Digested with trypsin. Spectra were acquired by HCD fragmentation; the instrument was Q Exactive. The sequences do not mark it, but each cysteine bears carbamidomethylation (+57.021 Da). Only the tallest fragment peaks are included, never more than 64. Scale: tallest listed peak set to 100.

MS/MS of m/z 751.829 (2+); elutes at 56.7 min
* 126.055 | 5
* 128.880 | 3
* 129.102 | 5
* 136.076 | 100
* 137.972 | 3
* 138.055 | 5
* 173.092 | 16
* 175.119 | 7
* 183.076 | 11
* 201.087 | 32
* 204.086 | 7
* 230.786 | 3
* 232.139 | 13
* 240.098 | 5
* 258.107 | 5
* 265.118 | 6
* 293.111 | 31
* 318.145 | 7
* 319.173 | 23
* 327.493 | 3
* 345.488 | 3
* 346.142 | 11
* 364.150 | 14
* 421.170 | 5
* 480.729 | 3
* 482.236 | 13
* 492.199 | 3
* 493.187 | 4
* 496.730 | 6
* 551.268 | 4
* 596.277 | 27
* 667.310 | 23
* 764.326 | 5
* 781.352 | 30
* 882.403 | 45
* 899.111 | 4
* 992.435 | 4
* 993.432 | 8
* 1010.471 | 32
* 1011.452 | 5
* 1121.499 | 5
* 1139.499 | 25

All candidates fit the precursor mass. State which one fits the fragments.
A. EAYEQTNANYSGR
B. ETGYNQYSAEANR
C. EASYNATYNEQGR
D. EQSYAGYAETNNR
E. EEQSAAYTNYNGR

A, namely EAYEQTNANYSGR.

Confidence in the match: very high
Peak labels:
mz,ion
136.076,immonium Y
882.403,y8
201.087,b2
1010.471,y9
293.111,internal YE
781.352,y7
596.277,y5
1139.499,y10
667.310,y6
319.173,y3
173.092,a2
364.150,b3
482.236,y4
232.139,y2
183.076,b2-18
346.142,b3-18
993.432,y9-17
175.119,y1
496.730,y9-18(2+)
265.118,internal YE-28
764.326,y7-17
258.107,internal EQ
421.170,internal YEQ
240.098,internal EQ-18
1121.499,y10-18
493.187,b4